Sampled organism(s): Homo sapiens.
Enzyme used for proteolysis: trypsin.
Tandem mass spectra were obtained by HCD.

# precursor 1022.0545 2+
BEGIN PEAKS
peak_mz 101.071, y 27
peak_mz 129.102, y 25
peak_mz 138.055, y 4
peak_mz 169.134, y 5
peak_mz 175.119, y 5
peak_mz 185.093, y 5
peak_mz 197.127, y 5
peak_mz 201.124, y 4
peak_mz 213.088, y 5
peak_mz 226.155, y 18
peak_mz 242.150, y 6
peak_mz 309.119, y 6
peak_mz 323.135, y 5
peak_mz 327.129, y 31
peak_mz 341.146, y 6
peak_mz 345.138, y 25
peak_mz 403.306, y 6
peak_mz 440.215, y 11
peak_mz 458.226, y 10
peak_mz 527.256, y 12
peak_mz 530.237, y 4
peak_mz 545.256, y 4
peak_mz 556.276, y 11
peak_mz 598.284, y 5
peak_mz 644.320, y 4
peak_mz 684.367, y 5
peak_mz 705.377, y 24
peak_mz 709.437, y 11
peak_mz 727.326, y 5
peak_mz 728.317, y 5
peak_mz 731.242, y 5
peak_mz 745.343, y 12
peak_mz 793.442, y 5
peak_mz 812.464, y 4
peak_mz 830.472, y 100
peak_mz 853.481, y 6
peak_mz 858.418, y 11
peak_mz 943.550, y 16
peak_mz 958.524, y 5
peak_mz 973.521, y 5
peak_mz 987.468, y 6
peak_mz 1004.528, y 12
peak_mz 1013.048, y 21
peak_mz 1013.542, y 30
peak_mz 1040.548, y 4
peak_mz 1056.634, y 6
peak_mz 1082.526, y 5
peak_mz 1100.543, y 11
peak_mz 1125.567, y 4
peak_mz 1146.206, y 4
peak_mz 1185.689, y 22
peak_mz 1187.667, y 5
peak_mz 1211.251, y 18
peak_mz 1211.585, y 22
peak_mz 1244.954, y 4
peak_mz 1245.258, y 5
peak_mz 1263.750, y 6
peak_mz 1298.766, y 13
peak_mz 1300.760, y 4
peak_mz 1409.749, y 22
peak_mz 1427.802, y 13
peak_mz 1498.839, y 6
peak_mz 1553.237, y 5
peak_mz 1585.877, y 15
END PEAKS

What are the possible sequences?
ESQISAEIELLPTNDKKK
Certainty: very high, 99%

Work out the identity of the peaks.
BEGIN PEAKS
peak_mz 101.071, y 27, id imm(Q)
peak_mz 129.102, y 25, id y1-H2O
peak_mz 138.055, y 4, id ?
peak_mz 169.134, y 5, id ?
peak_mz 175.119, y 5, id ?
peak_mz 185.093, y 5, id ?
peak_mz 197.127, y 5, id ?
peak_mz 201.124, y 4, id internal-IS
peak_mz 213.088, y 5, id ?
peak_mz 226.155, y 18, id ?
peak_mz 242.150, y 6, id internal-QI
peak_mz 309.119, y 6, id ?
peak_mz 323.135, y 5, id ?
peak_mz 327.129, y 31, id b3-H2O
peak_mz 341.146, y 6, id ?
peak_mz 345.138, y 25, id b3
peak_mz 403.306, y 6, id y3
peak_mz 440.215, y 11, id b4-H2O
peak_mz 458.226, y 10, id b4
peak_mz 527.256, y 12, id b5-H2O
peak_mz 530.237, y 4, id ?
peak_mz 545.256, y 4, id b5
peak_mz 556.276, y 11, id ?
peak_mz 598.284, y 5, id b6-H2O
peak_mz 644.320, y 4, id ?
peak_mz 684.367, y 5, id internal-PTNDKK
peak_mz 705.377, y 24, id ?
peak_mz 709.437, y 11, id ?
peak_mz 727.326, y 5, id b7-H2O
peak_mz 728.317, y 5, id b7-NH3
peak_mz 731.242, y 5, id ?
peak_mz 745.343, y 12, id b7
peak_mz 793.442, y 5, id y14^2
peak_mz 812.464, y 4, id y7-H2O
peak_mz 830.472, y 100, id y7
peak_mz 853.481, y 6, id ?
peak_mz 858.418, y 11, id b8
peak_mz 943.550, y 16, id y8
peak_mz 958.524, y 5, id ?
peak_mz 973.521, y 5, id ?
peak_mz 987.468, y 6, id b9
peak_mz 1004.528, y 12, id ?
peak_mz 1013.048, y 21, id p-H2O^2
peak_mz 1013.542, y 30, id p-NH3^2
peak_mz 1040.548, y 4, id ?
peak_mz 1056.634, y 6, id y9
peak_mz 1082.526, y 5, id b10-H2O
peak_mz 1100.543, y 11, id b10
peak_mz 1125.567, y 4, id ?
peak_mz 1146.206, y 4, id ?
peak_mz 1185.689, y 22, id y10
peak_mz 1187.667, y 5, id ?
peak_mz 1211.251, y 18, id ?
peak_mz 1211.585, y 22, id ?
peak_mz 1244.954, y 4, id ?
peak_mz 1245.258, y 5, id ?
peak_mz 1263.750, y 6, id ?
peak_mz 1298.766, y 13, id y11
peak_mz 1300.760, y 4, id ?
peak_mz 1409.749, y 22, id ?
peak_mz 1427.802, y 13, id y12
peak_mz 1498.839, y 6, id y13
peak_mz 1553.237, y 5, id ?
peak_mz 1585.877, y 15, id y14
END PEAKS

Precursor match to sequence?
Taking 1022.0521 as the calculated m/z, the error equals +2.4 ppm.

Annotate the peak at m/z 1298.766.
For m/z 1298.766, the assignment is y11: the last 11 residues (IELLPTNDKKK), charge 1+.

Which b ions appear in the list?
b3, b4, b5, b7, b8, b9 and b10.

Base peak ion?
Identity of m/z 830.472: y7 - the last 7 residues (PTNDKKK), charge 1+.